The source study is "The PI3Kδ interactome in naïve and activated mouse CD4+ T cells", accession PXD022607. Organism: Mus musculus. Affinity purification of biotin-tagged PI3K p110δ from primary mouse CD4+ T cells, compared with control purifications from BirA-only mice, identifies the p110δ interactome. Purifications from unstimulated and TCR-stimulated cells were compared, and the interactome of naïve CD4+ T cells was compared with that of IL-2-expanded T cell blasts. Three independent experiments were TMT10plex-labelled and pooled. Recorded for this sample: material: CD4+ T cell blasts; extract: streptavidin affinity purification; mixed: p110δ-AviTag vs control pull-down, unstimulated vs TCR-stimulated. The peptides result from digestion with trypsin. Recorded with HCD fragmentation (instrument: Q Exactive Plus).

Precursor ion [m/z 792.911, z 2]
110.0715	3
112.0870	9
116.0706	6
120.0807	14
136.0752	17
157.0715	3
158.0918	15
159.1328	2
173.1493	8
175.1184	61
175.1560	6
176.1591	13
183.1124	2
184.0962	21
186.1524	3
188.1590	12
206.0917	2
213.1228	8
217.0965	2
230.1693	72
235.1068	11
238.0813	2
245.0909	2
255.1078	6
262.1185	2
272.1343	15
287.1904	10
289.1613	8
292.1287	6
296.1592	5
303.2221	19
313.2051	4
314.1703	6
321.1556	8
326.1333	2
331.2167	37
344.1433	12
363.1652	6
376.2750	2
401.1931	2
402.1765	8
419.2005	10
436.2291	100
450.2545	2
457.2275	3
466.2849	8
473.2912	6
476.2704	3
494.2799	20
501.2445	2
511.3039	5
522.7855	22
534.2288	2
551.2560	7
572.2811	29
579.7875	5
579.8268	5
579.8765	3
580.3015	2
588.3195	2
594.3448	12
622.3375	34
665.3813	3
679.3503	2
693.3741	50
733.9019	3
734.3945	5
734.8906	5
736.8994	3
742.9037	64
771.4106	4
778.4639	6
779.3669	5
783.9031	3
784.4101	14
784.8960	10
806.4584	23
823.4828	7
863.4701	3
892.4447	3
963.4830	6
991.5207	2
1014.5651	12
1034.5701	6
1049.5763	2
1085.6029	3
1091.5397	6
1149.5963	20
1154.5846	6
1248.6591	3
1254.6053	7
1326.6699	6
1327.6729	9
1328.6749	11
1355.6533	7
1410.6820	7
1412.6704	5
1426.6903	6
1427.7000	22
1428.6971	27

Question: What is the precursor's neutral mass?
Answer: Result 1583.807 Da; calc: (m/z − 1.00728) × 2.

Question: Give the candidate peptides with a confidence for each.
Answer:
  [+229.1629]-TYQAIK[+100.0160]DFNR	0.90

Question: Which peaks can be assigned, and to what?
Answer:
112.0870: R-NH3 immonium
120.0807: F immonium
136.0752: Y immonium
158.0918: y1-NH3
175.1184: y1
230.1693: intact tag
262.1185: internal FN
272.1343: y2-NH3
289.1613: y2
292.1287: internal YQ
303.2221: a1
331.2167: b1
344.1433: internal K[+100.0160]D
363.1652: internal YQA
419.2005: y3-NH3
436.2291: y3
457.2275: internal IK[+100.0160]D
466.2849: a2
476.2704: b2-H2O
494.2799: b2
534.2288: y4-NH3
551.2560: y4
594.3448: a3
622.3375: b3
665.3813: a4
693.3741: b4
778.4639: a5
779.3669: y5
783.9031: parent-H2O++
806.4584: b5
892.4447: y6
963.4830: y7
1034.5701: b6
1091.5397: y8
1149.5963: b7
1254.6053: y9

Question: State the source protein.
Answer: Acetyl-CoA carboxylase 1 (Acaca, Q5SWU9), residues 2025 to 2034.

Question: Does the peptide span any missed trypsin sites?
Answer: There are none.